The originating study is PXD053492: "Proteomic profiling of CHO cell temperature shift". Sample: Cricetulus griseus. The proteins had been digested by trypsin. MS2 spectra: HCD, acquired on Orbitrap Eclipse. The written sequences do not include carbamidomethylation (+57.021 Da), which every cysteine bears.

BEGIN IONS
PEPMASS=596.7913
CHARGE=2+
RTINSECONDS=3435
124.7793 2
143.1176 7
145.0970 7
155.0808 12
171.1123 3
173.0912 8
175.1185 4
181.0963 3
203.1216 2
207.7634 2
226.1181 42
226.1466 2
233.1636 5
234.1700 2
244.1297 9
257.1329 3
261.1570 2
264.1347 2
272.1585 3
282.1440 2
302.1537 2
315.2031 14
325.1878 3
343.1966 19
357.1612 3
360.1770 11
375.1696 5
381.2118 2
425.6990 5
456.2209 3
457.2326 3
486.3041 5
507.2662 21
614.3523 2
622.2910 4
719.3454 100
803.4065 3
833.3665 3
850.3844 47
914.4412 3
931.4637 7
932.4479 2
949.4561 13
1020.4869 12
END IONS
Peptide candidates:
1. ATAVMPDGQFR (confidence 99%)
Formula: C51H81N15O16S
Error: -2.2 ppm
Bonds covered: 7 of 10
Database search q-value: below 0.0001
Precursor neutral mass: 1191.568 Da
Stretches of unproven order: A1-T2, G8-F10
Assigned peaks: {"AV-CO internal": 143.1176, "a2": 145.0970, "b2-H2O": 155.0808, "AV internal": 171.1123, "b2": 173.0912, "y1": 175.1185, "b3-H2O": 226.1181, "b3": 244.1297, "TAV internal": 272.1585, "AVM internal": 302.1537, "a4": 315.2031, "b4-H2O": 325.1878, "b4": 343.1966, "y6²⁺": 360.1770, "y7²⁺": 425.6990, "b5-H2O": 456.2209, "y4": 507.2662, "y5": 622.2910, "y6": 719.3454, "y7-NH3": 833.3665, "y7": 850.3844, "y8": 949.4561, "y9": 1020.4869}